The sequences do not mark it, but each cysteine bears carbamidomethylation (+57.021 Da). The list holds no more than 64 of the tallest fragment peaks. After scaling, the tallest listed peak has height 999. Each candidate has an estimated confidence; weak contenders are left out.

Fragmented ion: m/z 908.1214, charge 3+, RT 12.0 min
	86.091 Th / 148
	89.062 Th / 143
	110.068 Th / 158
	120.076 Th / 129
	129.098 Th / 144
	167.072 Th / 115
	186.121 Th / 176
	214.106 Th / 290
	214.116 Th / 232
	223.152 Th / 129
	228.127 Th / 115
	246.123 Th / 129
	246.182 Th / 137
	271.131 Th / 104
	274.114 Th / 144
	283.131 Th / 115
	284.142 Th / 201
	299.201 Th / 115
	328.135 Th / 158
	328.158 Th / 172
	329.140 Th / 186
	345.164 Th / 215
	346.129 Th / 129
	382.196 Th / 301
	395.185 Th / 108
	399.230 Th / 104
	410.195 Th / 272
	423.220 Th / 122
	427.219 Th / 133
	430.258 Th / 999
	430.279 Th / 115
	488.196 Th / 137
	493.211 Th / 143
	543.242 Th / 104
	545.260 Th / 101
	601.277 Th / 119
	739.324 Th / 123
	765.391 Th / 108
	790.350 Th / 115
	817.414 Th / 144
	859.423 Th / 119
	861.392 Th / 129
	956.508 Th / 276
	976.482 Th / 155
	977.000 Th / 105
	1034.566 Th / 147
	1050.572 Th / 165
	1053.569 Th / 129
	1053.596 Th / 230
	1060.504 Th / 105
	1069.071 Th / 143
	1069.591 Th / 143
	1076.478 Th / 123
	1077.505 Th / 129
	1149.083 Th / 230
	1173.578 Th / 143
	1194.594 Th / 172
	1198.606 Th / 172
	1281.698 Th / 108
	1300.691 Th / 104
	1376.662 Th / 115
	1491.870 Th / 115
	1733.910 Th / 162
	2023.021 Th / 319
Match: GGVNVCLASMLTGYHIEFETIPSVK, 90%
Modified residues: only the fixed ones
Monoisotopic mass: 2721.3506 Da
Precursor mass error: -3.0 ppm
Bond coverage: 8 of 24
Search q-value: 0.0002
Protein match: Transcription termination/antitermination protein NusA (nusA, P55977)
Taxon: Helicobacter pylori
Observed mass: 2721.342 Da
Stretches of unproven order: G1-V3, C6-L7, S9-M10, L11-I21, P22-S23, V24-K25
Assignments: imm H 110.068 | a3 186.121 | b3 214.116 | y2 246.182 | b4 328.158 | a5 399.230 | b5-NH3 410.195 | b5 427.219 | y4 430.258 | y17++ 976.482 | y11-H2O 1281.698 | y15 1733.910 | y18 2023.021

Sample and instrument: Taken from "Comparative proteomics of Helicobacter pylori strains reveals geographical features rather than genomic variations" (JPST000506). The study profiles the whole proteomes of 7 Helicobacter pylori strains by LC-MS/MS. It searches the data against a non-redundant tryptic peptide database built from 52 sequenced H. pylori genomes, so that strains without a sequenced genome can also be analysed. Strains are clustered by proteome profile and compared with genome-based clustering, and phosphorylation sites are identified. The sample: organism: Helicobacter pylori. Cleaved with trypsin.